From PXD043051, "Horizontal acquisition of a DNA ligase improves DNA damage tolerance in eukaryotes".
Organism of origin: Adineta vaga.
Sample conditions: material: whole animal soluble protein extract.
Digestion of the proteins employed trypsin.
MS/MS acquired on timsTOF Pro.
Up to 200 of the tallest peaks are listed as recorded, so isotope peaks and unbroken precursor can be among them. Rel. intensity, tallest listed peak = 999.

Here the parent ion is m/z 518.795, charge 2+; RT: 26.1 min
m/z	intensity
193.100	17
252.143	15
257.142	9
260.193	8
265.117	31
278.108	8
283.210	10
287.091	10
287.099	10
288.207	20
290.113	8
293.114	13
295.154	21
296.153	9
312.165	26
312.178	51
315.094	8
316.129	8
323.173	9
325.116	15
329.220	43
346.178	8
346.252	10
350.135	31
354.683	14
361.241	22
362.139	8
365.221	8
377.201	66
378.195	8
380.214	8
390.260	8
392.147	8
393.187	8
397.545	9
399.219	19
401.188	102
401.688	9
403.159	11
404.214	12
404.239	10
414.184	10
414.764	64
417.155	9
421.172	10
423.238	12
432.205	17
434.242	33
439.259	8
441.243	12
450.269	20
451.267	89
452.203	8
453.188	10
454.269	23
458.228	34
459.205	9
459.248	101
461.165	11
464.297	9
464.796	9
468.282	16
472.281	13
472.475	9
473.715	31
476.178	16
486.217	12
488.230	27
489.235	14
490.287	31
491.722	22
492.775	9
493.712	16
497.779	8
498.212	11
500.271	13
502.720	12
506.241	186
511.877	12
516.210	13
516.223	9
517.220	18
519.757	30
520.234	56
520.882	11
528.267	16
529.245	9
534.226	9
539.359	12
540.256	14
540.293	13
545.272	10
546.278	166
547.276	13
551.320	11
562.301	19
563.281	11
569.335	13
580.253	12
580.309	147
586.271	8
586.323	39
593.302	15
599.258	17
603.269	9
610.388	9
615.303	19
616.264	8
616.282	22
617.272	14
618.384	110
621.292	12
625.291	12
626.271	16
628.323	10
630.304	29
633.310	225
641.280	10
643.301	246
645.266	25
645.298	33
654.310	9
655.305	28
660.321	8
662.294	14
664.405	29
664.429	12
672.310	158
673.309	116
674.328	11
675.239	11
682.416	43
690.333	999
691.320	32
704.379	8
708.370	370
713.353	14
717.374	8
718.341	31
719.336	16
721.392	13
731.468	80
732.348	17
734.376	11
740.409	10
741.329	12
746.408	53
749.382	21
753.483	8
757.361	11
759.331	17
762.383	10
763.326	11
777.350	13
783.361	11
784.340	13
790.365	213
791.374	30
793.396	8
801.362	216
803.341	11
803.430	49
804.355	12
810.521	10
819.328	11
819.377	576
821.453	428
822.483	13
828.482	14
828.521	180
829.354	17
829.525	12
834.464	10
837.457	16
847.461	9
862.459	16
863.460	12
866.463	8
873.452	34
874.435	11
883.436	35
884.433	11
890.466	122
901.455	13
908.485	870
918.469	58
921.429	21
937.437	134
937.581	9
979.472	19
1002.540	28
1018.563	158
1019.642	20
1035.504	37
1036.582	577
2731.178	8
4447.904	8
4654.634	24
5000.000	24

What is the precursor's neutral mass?
It is 1035.575 Da, since (m/z − 1.00728) × 2 gives that value.

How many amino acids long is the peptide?
A total of 8 residues.

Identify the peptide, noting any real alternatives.
KSLQEYLR
Conf.: firm
Other candidates: nothing close

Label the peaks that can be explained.
- y2, 288.207
- b3, 329.220
- y5-NH3²⁺, 346.178
- y5²⁺, 354.683
- internal QEY-H2O, 403.159
- internal QEY, 421.172
- y3-NH3, 434.242
- y3, 451.267
- internal SLQE, 458.228
- y4-H2O, 562.301
- y4-NH3, 563.281
- y4, 580.309
- b5, 586.323
- y5, 708.370
- a6, 721.392
- b6-NH3, 732.348
- b6, 749.382
- y6-H2O, 803.430
- y6, 821.453
- b7, 862.459
- b7 iso1, 863.460
- y7-H2O, 890.466
- y7, 908.485
- precursor, 1036.582

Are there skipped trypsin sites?
1 in total, after K1.